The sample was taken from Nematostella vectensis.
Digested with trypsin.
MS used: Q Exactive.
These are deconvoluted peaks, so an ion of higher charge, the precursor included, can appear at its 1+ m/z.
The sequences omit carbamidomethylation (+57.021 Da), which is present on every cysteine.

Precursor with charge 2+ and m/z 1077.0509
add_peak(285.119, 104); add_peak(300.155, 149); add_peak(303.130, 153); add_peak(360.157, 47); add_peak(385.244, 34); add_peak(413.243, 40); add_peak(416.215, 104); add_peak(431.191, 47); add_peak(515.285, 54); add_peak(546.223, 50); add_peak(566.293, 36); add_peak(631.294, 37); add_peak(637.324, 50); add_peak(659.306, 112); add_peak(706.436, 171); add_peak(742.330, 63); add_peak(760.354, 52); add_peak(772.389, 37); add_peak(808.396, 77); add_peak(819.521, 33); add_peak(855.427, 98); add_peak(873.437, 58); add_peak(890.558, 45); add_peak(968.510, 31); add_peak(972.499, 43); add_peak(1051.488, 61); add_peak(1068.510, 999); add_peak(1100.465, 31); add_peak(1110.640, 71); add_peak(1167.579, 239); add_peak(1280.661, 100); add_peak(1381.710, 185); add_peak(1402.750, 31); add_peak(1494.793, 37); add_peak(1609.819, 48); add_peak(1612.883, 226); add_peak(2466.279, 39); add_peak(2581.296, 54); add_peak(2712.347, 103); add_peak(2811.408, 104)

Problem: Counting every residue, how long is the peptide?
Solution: Peptide length = 19 residues.

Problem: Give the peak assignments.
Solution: y(4) at 566.293, y(5) +A at 637.324, y(7) +GN at 808.396, y(9) +PY at 1068.510, y(10) +V at 1167.579, y(11) +L at 1280.661, y(12) +T at 1381.710, y(13) +I at 1494.793, y(14) +D at 1609.819, b(3) +IGE at 300.155, b(4) +I at 413.243, b(6) +MD at 659.306, b(7) +I at 772.389, b(8) +T at 873.437, y(9)-NH3 at 1051.488, b(8)-H2O at 855.427, b(9)-H2O at 968.510, a(4) at 385.244, int IMD at 360.157

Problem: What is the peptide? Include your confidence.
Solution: IGEIMDITLVPYGNAQQYK (confidence 99%)